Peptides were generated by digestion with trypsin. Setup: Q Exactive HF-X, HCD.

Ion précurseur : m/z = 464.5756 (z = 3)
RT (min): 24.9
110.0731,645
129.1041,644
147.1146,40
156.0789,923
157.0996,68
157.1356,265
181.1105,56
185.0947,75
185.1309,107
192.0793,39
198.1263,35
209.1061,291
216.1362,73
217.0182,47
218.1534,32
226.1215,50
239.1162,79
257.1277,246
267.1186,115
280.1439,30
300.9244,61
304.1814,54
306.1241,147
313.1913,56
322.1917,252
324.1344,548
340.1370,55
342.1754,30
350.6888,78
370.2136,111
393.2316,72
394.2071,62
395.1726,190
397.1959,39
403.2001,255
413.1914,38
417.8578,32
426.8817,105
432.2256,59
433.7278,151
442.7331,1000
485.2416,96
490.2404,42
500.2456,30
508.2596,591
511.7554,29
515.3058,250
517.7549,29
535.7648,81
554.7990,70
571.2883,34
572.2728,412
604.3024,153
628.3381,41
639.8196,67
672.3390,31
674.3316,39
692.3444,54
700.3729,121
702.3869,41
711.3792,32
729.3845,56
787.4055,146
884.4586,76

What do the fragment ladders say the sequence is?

The precursor ion (m/z 464.5756, charge 3+) has a neutral mass of 1390.705 Da.

y series | from C-terminus | start H2O + H+ (19.018):
y1 156.0789: +137.0611 = H
y2 257.1277: +101.0488 = T
y3 370.2136: +113.0859 = L/I
y4 485.2416: +115.0280 = D
y5 572.2728: +87.0312 = S
y6 700.3729: +128.1001 = K
y7 787.4055: +87.0326 = S
y8 884.4586: +97.0531 = P
Between the last y ion and the whole peptide (MH+): 507.25 = an unread stretch

We read the b series from the N-terminus, starting from a proton (1.007):
b2 185.1309: +184.1236 = a gap (could be A + L/I, in either order)
b3 322.1917: +137.0608 = H
b4 393.2316: +71.0399 = A
b5 508.2596: +115.0280 = D
b7 692.3444: +184.0848 = a gap (could be P + S, in either order)

The steps fix [184.1236 Da]HADPSKSDLTH, where a mass stands for residues that they leave open. Each L may be isoleucine.

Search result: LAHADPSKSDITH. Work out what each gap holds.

184.1236 Da is LA, whose residues add up to 184.121.
The whole peptide comes to 1390.684 Da, against 1390.705 measured.

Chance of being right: 0.99
Ion assignments: y8++ 442.7331 | y1+ 156.0789 | immonium H 110.0731 | b5+ 508.2596 | int. HAD 324.1344 | y5+ 572.2728 | int. AH 209.1061 | a2+ 157.1356 | y11+++ 403.2001 | b3+ 322.1917 | y2+ 257.1277 | int. AHAD 395.1726 | y11++ 604.3024 | y8-H2O++ 433.7278 | y7+ 787.4055 | y6+ 700.3729 | y3+ 370.2136 | b2+ 185.1309 | y12+++ 426.8817 | y4+ 485.2416 | y10++ 535.7648 | y2-H2O+ 239.1162 | y6++ 350.6888 | y8+ 884.4586 | int. PS 185.0947 | int. SK 216.1362 | b4+ 393.2316 | int. PS-CO 157.0996 | y12++ 639.8196 | y7++ 394.2071 | int. AH-CO 181.1105 | int. PSK 313.1913 | b3-H2O+ 304.1814 | b7+ 692.3444 | int. PSKSDI 628.3381 | b7-H2O+ 674.3316 | int. SK-H2O 198.1263 | int. AHA 280.1439 | y6-NH3++ 342.1754 | y9++ 500.2456 | b10++ 511.7554